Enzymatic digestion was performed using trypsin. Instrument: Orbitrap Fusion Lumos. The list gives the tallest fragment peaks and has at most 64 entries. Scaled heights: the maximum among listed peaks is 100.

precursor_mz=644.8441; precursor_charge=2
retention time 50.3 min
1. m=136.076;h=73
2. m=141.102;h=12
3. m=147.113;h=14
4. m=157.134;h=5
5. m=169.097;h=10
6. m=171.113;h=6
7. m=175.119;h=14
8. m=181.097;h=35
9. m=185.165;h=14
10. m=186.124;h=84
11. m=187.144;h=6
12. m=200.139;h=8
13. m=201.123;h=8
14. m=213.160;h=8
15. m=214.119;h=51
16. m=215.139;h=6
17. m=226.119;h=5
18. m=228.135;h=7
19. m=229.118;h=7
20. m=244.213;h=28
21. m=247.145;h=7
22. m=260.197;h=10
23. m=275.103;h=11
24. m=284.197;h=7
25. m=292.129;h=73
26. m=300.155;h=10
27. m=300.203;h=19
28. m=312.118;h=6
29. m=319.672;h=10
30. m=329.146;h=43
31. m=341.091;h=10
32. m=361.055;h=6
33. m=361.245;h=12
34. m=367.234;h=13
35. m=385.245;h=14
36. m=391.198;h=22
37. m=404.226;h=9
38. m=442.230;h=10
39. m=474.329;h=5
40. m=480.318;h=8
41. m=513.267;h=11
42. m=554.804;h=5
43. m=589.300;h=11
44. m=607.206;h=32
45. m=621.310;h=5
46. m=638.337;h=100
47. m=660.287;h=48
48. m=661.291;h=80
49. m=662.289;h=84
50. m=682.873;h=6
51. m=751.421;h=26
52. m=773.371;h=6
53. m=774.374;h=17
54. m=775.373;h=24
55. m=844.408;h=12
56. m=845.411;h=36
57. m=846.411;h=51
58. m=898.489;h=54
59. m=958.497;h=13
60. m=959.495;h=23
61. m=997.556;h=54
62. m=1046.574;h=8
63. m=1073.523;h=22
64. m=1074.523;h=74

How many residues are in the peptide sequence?
11 residues.

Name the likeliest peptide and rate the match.
YQVFLPHTAGR
Confidence in the match: almost certain, 99%

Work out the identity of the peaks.
136.076 -> immonium Y, 175.119 -> y1+, 275.103 -> b2-NH3+, 292.129 -> b2+, 319.672 -> y6++, 391.198 -> b3+, 404.226 -> y4+, 554.804 -> y10-NH3++, 621.310 -> y6-NH3+, 638.337 -> y6+, 751.421 -> y7+, 898.489 -> y8+, 997.556 -> y9+

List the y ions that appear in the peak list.
y1, y4, y6, y7, y8 and y9.